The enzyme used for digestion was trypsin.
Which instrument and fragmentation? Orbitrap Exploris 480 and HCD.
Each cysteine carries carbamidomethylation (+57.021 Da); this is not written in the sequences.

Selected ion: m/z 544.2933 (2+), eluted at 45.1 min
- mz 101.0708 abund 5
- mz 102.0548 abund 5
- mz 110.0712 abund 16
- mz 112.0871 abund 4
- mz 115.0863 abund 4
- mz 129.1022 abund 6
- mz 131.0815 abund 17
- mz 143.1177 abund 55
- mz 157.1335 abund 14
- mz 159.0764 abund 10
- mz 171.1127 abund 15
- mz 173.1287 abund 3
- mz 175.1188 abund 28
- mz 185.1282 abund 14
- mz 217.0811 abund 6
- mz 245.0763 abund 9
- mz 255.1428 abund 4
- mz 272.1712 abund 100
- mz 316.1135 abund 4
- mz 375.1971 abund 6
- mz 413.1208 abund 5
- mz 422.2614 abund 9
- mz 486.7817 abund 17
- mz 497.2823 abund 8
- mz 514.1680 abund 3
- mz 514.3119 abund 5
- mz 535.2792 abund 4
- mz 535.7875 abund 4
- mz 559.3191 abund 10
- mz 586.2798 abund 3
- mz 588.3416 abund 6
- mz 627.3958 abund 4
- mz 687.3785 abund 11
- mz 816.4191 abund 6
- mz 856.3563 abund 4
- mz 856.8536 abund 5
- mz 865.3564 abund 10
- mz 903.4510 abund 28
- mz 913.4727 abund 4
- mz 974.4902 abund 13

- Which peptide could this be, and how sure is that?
  * IASEQAIAER (0.99)

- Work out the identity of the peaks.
  * 101.0708 = imm. Q
* 102.0548 = imm. E
* 112.0871 = imm. R-NH3
* 157.1335 = a2
* 175.1188 = y1
* 185.1282 = b2
* 375.1971 = y3
* 535.2792 = parent-H2O++
* 559.3191 = y5
* 687.3785 = y6
* 816.4191 = y7
* 903.4510 = y8
* 974.4902 = y9

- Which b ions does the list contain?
  b2.

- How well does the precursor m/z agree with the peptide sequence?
  The m/z should be 544.2907 in theory, so the error is +4.7 ppm.